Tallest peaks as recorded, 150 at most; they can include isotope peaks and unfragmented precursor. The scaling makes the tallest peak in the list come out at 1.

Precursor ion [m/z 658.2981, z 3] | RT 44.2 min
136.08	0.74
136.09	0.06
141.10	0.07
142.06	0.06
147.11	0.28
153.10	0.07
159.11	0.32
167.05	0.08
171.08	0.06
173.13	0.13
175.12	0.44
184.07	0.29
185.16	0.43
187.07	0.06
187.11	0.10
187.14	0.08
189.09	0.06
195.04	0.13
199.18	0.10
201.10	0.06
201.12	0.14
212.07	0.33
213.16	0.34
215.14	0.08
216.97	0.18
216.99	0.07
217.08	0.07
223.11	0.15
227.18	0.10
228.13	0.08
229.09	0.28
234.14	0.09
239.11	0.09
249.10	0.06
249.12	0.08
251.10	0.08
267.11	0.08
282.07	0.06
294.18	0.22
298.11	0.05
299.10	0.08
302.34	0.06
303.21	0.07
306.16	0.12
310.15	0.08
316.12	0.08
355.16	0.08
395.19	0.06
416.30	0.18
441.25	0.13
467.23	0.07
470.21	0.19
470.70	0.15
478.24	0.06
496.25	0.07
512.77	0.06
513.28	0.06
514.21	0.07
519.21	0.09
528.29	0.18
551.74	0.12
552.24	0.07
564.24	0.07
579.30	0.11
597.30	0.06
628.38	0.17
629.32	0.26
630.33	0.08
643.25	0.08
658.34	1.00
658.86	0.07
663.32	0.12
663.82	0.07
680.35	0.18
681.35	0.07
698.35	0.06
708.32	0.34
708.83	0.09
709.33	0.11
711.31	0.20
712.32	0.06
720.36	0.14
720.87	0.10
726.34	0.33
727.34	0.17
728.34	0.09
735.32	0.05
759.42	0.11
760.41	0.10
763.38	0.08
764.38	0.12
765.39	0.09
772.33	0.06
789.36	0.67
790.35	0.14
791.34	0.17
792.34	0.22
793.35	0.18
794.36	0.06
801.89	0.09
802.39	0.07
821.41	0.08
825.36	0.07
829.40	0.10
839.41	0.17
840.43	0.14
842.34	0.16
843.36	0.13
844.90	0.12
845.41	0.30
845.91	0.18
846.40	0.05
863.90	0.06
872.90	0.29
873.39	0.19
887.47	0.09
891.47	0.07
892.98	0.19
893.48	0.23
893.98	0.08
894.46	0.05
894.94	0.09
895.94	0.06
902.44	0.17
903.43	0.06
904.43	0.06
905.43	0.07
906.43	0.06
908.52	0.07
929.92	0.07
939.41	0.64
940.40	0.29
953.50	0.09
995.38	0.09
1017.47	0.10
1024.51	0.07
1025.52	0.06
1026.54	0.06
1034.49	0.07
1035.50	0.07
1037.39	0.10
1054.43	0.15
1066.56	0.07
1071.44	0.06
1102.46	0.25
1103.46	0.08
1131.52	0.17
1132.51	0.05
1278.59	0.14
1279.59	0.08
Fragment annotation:
  147.11 y1 +K
  294.18 y2 +F
  441.25 y3 +F
  528.29 y4 +S
  629.32 y5 +T
  789.36 y6 +C[+57.0215]
  395.19 y6²⁺
  902.44 y7 +L
  1017.47 y8 +D
  1131.52 y9 +N
  1278.59 y10 +F
  708.32 y11²⁺ +H
  829.40 y13²⁺ +LE
  872.90 y14²⁺ +S
  929.92 y15²⁺ +N
  229.09 b2 +NN
  316.12 b3 +S
  1071.44 b9
  306.16 y5-H2O²⁺
  772.33 y6-NH3
  863.90 y14-H2O²⁺
  212.07 b2-NH3
  298.11 b3-H2O
  299.10 b3-NH3
  825.36 b7-NH3
  939.41 b8-NH3
  470.21 b8-NH3²⁺
  1054.43 b9-NH3
  467.23 int SLEH
  514.21 int HFND
  630.33 y5 iso1
  708.83 y11²⁺ iso1
  709.33 y11²⁺ iso2
  940.40 b8-NH3 iso1
  1279.59 y10 iso1
What it could be:
* NNSLEHFNDLC[+57.0215]TSFFK 99%
PTMs: carbamidomethylation on C11
Error: -3.1 ppm
Share of listed intensity explained: 30%
Bonds covered: 14 of 15
Order not shown by the fragments: L4-E5

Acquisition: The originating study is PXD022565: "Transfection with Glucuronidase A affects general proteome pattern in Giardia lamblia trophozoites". Sample from Giardia duodenalis assemblage B. Sample conditions: strain: WBC6; material: trophozoites; genotype: wild type (untransfected); medium: modified TYI-S-33. The protease used was trypsin. The mass spectrometer used was Q Exactive HF, with HCD as the fragmentation method.